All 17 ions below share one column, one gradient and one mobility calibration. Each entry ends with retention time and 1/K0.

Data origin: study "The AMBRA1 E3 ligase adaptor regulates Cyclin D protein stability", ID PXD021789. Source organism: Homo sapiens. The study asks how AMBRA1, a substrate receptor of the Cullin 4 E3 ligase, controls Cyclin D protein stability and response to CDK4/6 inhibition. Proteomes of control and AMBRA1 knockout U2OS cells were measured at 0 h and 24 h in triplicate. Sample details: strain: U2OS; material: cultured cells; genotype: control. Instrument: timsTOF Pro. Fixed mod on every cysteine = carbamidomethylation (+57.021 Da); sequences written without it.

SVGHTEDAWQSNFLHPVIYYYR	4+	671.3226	26.1	0.936
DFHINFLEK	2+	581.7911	22.6	0.929
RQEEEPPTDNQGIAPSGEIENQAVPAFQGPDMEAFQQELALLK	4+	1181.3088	35.2	1.000
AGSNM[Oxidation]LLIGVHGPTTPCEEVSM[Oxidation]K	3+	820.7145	19.1	0.941
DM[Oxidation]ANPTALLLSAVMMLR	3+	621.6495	46.1	0.960
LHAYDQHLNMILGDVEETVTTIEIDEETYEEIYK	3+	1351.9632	43.1	1.199
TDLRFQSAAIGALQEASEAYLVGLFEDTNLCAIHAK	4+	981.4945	43.2	1.129
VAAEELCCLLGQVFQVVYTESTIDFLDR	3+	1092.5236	47.1	1.089
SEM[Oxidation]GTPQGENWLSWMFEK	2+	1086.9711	33.7	1.217
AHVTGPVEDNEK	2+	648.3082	2.1	0.921
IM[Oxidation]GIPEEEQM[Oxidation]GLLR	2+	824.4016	19.5	1.069
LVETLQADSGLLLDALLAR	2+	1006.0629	39.1	1.226
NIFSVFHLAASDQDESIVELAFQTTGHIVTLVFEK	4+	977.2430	47.0	1.169
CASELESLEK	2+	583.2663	12.4	0.882
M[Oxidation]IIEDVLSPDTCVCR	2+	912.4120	21.7	1.119
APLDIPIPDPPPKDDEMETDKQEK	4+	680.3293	21.0	0.955
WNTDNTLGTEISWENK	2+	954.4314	22.3	1.122